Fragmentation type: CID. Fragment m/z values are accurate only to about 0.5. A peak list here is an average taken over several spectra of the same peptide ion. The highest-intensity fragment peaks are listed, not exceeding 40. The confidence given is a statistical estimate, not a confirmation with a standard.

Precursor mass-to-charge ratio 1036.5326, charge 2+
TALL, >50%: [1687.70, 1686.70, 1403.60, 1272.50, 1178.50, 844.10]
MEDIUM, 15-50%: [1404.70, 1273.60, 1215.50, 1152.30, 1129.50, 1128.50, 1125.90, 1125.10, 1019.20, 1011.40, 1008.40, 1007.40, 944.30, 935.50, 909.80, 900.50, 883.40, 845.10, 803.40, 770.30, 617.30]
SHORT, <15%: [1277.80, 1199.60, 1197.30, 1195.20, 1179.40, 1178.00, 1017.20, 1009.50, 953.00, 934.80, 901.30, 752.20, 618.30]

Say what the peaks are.
y5 (617.30), y7 +SV (803.40), y10 +VPE (1128.50), y11 +S (1215.50), y12 +G (1272.50), y13 +M (1403.60), y16 +PSV (1686.70), y16++ (844.10), y17++ +L (900.50), b10 (944.30), y9-H2O (1011.40), y5 isotope (618.30), y10 isotope (1129.50), y12 isotope (1273.60), y13 isotope (1404.70), y16 isotope (1687.70)

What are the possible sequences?
GQSLPSVMGSVPESVLEDIK
How sure: secure
Not ruled out: none

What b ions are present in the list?
b10.

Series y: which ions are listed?
y5, y7, y10, y11, y12, y13, y16 and y17.

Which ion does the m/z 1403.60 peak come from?
m/z 1403.60: y13, the last 13 residues (MGSVPESVLEDIK), charge 1+.